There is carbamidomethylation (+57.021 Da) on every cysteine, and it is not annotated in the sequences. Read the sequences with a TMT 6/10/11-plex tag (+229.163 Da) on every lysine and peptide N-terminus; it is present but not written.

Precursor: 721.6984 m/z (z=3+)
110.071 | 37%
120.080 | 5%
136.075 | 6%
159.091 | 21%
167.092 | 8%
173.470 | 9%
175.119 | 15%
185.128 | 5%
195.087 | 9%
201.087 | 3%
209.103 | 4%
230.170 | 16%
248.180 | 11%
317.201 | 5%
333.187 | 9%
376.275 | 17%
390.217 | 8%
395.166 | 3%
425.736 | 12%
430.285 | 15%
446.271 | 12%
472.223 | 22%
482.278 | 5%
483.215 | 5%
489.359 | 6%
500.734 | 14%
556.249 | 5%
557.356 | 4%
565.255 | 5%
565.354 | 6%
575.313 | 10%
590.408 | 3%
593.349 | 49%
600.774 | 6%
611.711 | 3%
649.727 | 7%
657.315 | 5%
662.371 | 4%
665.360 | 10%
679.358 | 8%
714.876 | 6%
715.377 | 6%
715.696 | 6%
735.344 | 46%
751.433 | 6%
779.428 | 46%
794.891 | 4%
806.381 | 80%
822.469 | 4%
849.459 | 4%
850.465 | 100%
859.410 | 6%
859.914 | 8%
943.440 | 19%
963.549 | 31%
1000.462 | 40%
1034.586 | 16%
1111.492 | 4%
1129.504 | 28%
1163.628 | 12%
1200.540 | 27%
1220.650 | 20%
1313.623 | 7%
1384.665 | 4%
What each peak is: 850.465 = b5; 806.381 = y7; 593.349 = b3; 735.344 = y6; 779.428 = b4; 1000.462 = y9; 110.071 = imm(H); 963.549 = b6; 1129.504 = y10; 1200.540 = y11; 472.223 = y8^2; 159.091 = imm(W); 1220.650 = b9; 943.440 = y8; 1034.586 = b7; 230.170 = cleaved tag; 430.285 = b2; 175.119 = y1; 500.734 = y9^2; 446.271 = y4; 1163.628 = b8; 575.313 = y5; 333.187 = y3; 195.087 = int. GH; 167.092 = int. GH-CO; 859.914 = b13^2+i; 679.358 = b10^2; 1313.623 = y12; 751.433 = a4; 715.377 = b11^2+i; 715.696 = precursor-H2O^3; 600.774 = y11^2; 136.075 = imm(Y); 714.876 = b11^2; 565.354 = a3; 859.410 = b13^2; 317.201 = b1; 185.128 = int. AL; 565.255 = y10^2; 657.315 = y12^2; 556.249 = y10-H2O^2; 209.103 = int. HA; 1384.665 = y13; 822.469 = a5; 1111.492 = y10-H2O; 794.891 = b12^2; 201.087 = int. AE; 395.166 = int. AEGH
Ranked matches: {"SLYWALAEGHACEISAR": 0.99}
Chemical formula: C93[13C]4H148N25[15N]O28S
Calculated monoisotopic mass: 2162.0782 Da
Matched intensity: 88%
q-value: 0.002
Protein match: ATP synthase subunit gamma (CTHT_0057740, G0SCM3)
Protein positions: 235-251
Neutral mass: 2162.073 Da
Residues whose order the peaks leave open: S15-A16

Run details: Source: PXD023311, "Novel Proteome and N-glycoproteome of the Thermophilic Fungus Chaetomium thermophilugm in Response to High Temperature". Sample source (organism): Thermochaetoides thermophila. Experimental condition: strain: CGMCC 3.17990; material: mycelium; medium: CCM medium; time: 3 days growth; temperature: 30, 50 and 55 °C mixed in one TMT set; fraction: 9. Enzymatic digestion was performed using trypsin. The measurements used Q Exactive Plus as the mass spectrometer and HCD for fragmentation.